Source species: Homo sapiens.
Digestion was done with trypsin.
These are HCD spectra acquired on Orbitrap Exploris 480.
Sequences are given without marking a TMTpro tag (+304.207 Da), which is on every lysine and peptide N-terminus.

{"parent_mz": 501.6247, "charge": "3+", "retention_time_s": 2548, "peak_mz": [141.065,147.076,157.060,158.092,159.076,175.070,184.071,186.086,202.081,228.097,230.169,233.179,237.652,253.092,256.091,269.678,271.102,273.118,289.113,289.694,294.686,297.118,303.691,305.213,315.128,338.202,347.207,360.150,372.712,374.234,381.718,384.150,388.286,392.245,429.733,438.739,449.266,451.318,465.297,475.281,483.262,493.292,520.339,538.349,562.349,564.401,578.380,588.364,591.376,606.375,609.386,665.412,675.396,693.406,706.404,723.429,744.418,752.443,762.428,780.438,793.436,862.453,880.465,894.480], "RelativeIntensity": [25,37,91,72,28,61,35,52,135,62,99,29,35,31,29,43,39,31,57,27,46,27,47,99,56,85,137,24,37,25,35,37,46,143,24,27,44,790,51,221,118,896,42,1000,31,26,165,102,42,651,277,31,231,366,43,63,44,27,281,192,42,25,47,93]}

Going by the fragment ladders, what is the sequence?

With m/z 501.6247 and charge 3+, the precursor has a neutral mass of 1501.852 Da.

With water plus a proton (19.018) as the starting point, the y ladder from the C-terminus reads:
y1 451.318: +432.300 = K(+304.21)
y2 538.349: +87.031 = S
y3 609.386: +71.037 = A
y4 723.429: +114.043 = N
Step from the final y ion to the whole peptide (MH+): 779.43 = a gap (residues unknown)

From a start of one proton (1.007), the b ions read from the N-terminal end:
b1 392.245: +391.238 = S with the terminal +304.21
b2 493.292: +101.047 = T
b3 606.375: +113.083 = L/I
b4 693.406: +87.031 = S
b5 780.438: +87.032 = S
b6 894.480: +114.042 = N
MH+ less water exceeds the last b ion by 590.37, corresponding to a gap (residues unknown)

The match is the peptide STISSNASK. Its calculated mass is 1501.860 Da. The masses do not tell L from I, so that choice is not read from the ladders.

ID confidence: secure
Peak annotations: 451.318 [y1]; 538.349 [y2]; 269.678 [y2++]; 609.386 [y3]; 723.429 [y4]; 392.245 [b1]; 493.292 [b2]; 606.375 [b3]; 693.406 [b4]; 780.438 [b5]; 894.480 [b6]; 520.339 [y2-H2O]; 591.376 [y3-H2O]; 706.404 [y4-NH3]; 793.436 [y5-NH3]; 880.465 [y6-NH3]; 475.281 [b2-H2O]; 588.364 [b3-H2O]; 675.396 [b4-H2O]; 762.428 [b5-H2O]; 465.297 [a2]; 578.380 [a3]; 665.412 [a4]; 752.443 [a5]; 141.065 [int AS-H2O]; 147.076 [int SS-CO]; 157.060 [int SS-H2O]; 158.092 [int NA-CO]; 159.076 [int AS]; 175.070 [int SS]; 184.071 [int SN-H2O]; 186.086 [int NA]; 202.081 [int SN]; 271.102 [int SSN-H2O]; 273.118 [int SNA]; 289.113 [int SSN]; 360.150 [int SSNA]; 305.213 [intact tag]